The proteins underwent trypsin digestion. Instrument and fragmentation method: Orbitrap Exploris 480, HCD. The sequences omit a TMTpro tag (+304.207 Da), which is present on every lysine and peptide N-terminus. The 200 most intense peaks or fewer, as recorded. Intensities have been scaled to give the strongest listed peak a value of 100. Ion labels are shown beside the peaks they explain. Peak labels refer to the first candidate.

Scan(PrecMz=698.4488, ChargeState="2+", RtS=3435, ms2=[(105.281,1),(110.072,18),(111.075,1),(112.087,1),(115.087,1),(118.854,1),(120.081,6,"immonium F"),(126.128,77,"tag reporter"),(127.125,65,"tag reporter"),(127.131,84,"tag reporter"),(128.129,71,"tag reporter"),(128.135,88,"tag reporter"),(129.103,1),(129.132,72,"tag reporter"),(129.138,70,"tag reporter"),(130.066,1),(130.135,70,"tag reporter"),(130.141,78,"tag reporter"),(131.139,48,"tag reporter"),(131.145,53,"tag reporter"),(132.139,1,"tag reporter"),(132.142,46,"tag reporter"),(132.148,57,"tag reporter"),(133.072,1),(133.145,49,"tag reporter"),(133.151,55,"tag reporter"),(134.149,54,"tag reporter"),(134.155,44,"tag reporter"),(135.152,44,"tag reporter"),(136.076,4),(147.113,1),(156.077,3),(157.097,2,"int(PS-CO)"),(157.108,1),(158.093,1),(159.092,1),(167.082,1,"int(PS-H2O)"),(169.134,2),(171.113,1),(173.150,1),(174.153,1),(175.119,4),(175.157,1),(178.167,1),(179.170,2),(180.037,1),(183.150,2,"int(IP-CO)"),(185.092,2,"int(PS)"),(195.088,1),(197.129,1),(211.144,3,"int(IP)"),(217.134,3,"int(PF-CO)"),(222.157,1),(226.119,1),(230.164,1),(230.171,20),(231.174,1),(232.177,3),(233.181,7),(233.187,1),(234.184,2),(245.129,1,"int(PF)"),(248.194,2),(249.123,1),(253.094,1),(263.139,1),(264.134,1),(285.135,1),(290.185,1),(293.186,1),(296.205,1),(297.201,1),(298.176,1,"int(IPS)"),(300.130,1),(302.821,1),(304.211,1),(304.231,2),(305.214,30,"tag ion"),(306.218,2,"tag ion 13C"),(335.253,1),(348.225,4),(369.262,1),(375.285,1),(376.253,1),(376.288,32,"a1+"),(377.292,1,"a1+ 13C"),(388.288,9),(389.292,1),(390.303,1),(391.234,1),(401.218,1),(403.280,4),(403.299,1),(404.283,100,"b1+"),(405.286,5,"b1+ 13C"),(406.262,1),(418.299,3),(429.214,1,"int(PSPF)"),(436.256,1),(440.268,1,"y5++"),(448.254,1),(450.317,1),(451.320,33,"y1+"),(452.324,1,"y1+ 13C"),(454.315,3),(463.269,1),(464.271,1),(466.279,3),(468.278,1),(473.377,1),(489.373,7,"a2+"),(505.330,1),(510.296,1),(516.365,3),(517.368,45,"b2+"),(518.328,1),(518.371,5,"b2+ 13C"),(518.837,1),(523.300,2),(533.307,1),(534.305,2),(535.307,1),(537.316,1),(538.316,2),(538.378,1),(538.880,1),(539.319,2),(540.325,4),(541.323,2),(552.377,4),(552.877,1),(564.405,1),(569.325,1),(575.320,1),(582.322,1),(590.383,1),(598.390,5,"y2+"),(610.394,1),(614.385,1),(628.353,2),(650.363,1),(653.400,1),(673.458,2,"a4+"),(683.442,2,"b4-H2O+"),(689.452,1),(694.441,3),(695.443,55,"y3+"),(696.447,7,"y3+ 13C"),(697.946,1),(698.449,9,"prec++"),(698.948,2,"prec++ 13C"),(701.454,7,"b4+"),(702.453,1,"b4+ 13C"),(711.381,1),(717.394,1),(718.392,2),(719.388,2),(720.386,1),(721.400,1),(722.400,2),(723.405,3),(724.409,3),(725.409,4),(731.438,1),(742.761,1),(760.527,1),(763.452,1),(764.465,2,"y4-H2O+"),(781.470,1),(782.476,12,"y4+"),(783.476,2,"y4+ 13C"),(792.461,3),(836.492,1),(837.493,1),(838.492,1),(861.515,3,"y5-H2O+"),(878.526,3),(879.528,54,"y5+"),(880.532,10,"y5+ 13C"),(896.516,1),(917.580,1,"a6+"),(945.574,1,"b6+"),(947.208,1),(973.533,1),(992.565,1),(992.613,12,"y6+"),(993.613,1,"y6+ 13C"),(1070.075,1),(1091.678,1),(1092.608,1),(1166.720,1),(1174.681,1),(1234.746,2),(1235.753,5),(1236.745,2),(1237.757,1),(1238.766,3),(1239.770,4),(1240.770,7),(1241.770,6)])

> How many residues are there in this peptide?
Its length is 7 residues.

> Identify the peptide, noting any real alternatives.
VIPSPFK
How sure: 99%
Competing matches: none in contention

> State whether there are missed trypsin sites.
Missed sites: 0.

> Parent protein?
Serine hydroxymethyltransferase, mitochondrial (Shmt2, Q9CZN7), residues 263 to 269.

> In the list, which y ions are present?
y1, y2, y3, y4, y5 and y6.